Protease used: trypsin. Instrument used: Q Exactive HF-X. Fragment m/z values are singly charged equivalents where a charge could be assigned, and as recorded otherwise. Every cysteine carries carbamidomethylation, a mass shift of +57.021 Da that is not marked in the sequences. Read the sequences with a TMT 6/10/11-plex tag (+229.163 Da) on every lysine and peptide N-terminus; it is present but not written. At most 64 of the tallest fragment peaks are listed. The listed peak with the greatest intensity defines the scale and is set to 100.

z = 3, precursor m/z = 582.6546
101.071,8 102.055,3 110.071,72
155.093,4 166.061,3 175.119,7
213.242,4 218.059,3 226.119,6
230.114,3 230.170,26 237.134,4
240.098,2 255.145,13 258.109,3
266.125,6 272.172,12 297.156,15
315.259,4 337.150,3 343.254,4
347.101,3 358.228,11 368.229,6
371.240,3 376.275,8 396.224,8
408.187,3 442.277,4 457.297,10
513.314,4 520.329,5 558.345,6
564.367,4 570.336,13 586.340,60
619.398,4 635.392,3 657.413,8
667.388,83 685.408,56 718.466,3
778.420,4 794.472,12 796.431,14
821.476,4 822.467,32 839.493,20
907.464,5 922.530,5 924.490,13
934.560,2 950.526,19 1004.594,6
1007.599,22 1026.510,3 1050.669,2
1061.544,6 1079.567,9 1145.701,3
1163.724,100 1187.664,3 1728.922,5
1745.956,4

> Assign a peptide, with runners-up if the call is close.
1. QVEVHQEPGAAVPR [confident]

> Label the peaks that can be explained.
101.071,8[Imm-Q] 102.055,3[Imm-E] 110.071,72[Imm-H]
155.093,4[?] 166.061,3[?] 175.119,7[y1]
213.242,4[?] 218.059,3[?] 226.119,6[internal-PGA]
230.114,3[internal-QE-CO] 230.170,26[tag ion] 237.134,4[internal-VH]
240.098,2[internal-QE-H2O] 255.145,13[y2-NH3] 258.109,3[internal-QE]
266.125,6[internal-HQ] 272.172,12[y2] 297.156,15[internal-PGAA]
315.259,4[?] 337.150,3[?] 343.254,4[?]
347.101,3[?] 358.228,11[b1] 368.229,6[?]
371.240,3[y3] 376.275,8[?] 396.224,8[internal-PGAAV]
408.187,3[?] 442.277,4[y4] 457.297,10[b2]
513.314,4[y5] 520.329,5[?] 558.345,6[a3]
564.367,4[?] 570.336,13[y6] 586.340,60[b3]
619.398,4[?] 635.392,3[?] 657.413,8[a4]
667.388,83[y7] 685.408,56[b4] 718.466,3[?]
778.420,4[y8-H2O] 794.472,12[a5] 796.431,14[y8]
821.476,4[?] 822.467,32[b5] 839.493,20[?]
907.464,5[y9-NH3] 922.530,5[a6] 924.490,13[y9]
934.560,2[?] 950.526,19[b6] 1004.594,6[?]
1007.599,22[?] 1026.510,3[?] 1050.669,2[?]
1061.544,6[y10] 1079.567,9[b7] 1145.701,3[?]
1163.724,100[?] 1187.664,3[?] 1728.922,5[?]
1745.956,4[precursor]

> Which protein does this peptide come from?
Solute carrier family 38 member 10 (SLC38A10, Q9HBR0), residues 747 to 760.